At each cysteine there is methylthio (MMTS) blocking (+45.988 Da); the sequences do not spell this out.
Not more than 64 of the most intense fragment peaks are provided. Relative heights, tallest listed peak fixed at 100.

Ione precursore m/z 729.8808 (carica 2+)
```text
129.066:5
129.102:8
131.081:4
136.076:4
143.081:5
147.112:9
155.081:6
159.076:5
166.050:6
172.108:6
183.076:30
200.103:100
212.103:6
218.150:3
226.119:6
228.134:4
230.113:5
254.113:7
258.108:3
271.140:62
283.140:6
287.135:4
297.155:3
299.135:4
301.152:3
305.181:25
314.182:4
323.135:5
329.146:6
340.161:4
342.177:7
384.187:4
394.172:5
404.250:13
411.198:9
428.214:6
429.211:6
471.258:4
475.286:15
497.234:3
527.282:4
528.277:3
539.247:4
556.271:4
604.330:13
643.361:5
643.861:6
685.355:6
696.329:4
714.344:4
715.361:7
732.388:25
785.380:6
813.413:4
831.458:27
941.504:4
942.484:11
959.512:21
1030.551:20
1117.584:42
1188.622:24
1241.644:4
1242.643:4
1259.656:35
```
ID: AQAASAQVQEAVSAK
ID confidence: very high
Formula: C60H103N19O23 | Monoisotopic mass: 1457.7474 Da | Explained intensity: 85% | Bond coverage: 13 of 14 | Taxon: Marchantia polymorpha | Measured neutral mass: 1457.747 Da | Order taken from the database: A1-Q2
Ion assignments: y1 = 147.112, y2 = 218.150, y3 = 305.181, y4 = 404.250, y5 = 475.286, y6 = 604.330, y7 = 732.388, y8 = 831.458, y9 = 959.512, y10 = 1030.551, y11 = 1117.584, y12 = 1188.622, y13 = 1259.656, b2 = 200.103, b3 = 271.140, b4 = 342.177, b5 = 429.211, y1-H2O = 129.102, y7-NH3 = 715.361, y9-H2O = 941.504, y9-NH3 = 942.484, y9-H2O++ = 471.258, y13-H2O = 1241.644, y14-H2O++ = 685.355, b2-NH3 = 183.076, b3-NH3 = 254.113, b5-H2O = 411.198, a2 = 172.108, a4 = 314.182, int AS-CO = 131.081, int AA = 143.081, int AS = 159.076, int AAS-H2O = 212.103, int QV = 228.134, int AAS = 230.113, int QE = 258.108, int SAQ = 287.135, int AASA = 301.152, int QEA = 329.146, int VQEA = 428.214, y13-H2O iso1 = 1242.643

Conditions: Origin (species): Marchantia polymorpha. The enzyme used for digestion was trypsin. Instrument used: Orbitrap Exploris 480. Fragmentation used: HCD.